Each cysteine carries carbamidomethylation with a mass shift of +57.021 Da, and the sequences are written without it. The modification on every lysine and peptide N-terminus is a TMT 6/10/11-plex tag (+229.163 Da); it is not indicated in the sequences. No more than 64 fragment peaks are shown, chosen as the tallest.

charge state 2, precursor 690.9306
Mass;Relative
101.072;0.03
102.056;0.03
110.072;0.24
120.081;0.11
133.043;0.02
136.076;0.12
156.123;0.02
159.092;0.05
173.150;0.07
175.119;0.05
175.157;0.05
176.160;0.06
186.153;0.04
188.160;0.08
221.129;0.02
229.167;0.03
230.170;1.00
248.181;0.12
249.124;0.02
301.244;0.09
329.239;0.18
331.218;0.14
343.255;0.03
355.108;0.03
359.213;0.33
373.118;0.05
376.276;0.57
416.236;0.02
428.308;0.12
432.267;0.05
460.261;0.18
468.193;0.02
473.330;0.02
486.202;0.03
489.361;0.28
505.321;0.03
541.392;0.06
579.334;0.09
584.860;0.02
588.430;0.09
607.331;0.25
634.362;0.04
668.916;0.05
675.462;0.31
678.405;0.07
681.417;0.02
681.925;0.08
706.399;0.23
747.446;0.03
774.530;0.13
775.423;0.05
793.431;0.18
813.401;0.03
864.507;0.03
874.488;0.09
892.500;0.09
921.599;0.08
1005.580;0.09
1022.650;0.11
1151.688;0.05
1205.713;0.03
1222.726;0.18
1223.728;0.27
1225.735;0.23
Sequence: ETFVSVLK (prob. 0.99)
Elemental formula: C59[13C]8H111N11[15N]2O17
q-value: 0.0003
Source protein: Phosphomannomutase (pmm2, I3JI11)
Protein's organism: Oreochromis niloticus
Observed mass: 1379.847 Da
Order not shown by the fragments: none
Fragment assignments: Imm-E (102.056); Imm-F (120.081); internal-TF-CO (221.129); intact tag (230.170); internal-TF (249.124); a_1 (331.218); b_1 (359.213); y_1 (376.276); a_2 (432.267); b_2 (460.261); y_2 (489.361); a_3 (579.334); y_3 (588.430); b_3 (607.331); y_4 (675.462); a_4 (678.405); prec-H2O^2+ (681.925); b_4 (706.399); y_5 (774.530); b_5-H2O (775.423); b_5 (793.431); a_6 (864.507); b_6-H2O (874.488); b_6 (892.500); y_6 (921.599); b_7 (1005.580); y_7 (1022.650)

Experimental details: The biological material was derived from Oreochromis niloticus niloticus. Protein cleavage by trypsin. Instrument = Q Exactive; fragmentation = HCD.